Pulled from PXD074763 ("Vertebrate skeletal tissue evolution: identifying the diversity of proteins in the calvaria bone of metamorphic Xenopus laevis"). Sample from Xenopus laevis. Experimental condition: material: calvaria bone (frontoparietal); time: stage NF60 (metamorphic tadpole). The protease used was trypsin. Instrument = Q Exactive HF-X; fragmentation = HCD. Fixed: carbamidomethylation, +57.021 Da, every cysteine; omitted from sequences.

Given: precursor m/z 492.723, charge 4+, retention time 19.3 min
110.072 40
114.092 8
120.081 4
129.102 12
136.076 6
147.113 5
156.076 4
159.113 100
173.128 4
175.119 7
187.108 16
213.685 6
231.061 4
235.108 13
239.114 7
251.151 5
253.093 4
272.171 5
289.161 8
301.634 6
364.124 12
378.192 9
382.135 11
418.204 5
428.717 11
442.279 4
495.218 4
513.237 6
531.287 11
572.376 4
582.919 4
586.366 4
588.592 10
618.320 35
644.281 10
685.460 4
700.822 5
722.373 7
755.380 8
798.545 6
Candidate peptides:
1. SVEDHLNSDDTHSLENR	99%
Modifications: none | Formula: C78H122N26O34 | Cleavages seen: 11 of 16
Ion assignments: immonium H = 110.072; a2 = 159.113; y1 = 175.119; b2 = 187.108; DD internal = 231.061; TH internal = 239.114; HL internal = 251.151; DH internal = 253.093; y2 = 289.161; EDH-H2O internal = 364.124; y6(2+) = 378.192; EDH internal = 382.135; y3 = 418.204; y7(2+) = 428.717; EDHL internal = 495.218; y13(3+) = 513.237; y4 = 531.287; y5 = 618.320; y11(2+) = 644.281; y12(2+) = 700.822; y6 = 755.380